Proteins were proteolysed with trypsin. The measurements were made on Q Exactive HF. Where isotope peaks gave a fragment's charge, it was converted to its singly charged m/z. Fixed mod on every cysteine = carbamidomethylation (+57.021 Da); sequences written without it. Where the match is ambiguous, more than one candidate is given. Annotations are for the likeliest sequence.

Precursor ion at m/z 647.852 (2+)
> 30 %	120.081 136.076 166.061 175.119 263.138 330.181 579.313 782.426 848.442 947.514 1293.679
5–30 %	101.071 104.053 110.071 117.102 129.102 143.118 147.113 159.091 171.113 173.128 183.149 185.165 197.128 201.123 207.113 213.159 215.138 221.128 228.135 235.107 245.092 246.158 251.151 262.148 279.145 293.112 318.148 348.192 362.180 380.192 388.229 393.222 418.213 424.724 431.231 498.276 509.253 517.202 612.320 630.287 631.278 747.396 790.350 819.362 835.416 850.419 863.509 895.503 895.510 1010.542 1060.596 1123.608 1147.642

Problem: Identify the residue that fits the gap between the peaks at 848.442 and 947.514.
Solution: The distance between the peaks is 99.072, which fits the residue mass of valine (V), 99.068.

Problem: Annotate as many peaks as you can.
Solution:
- 848.442: y5+
- 947.514: y6+
- 120.081: imm(F)
- 330.181: b3-H2O+
- 175.119: y1+
- 393.222: y3+
- 1060.596: y7+
- 747.396: y4+
- 235.107: b2+
- 207.113: a2+
- 348.192: b3+
- 1147.642: y8+
- 246.158: y2+
- 424.724: y5++

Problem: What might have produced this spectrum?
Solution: FSLVTK(+226.08)FAR (high, 90%)

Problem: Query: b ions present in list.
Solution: b2 and b3.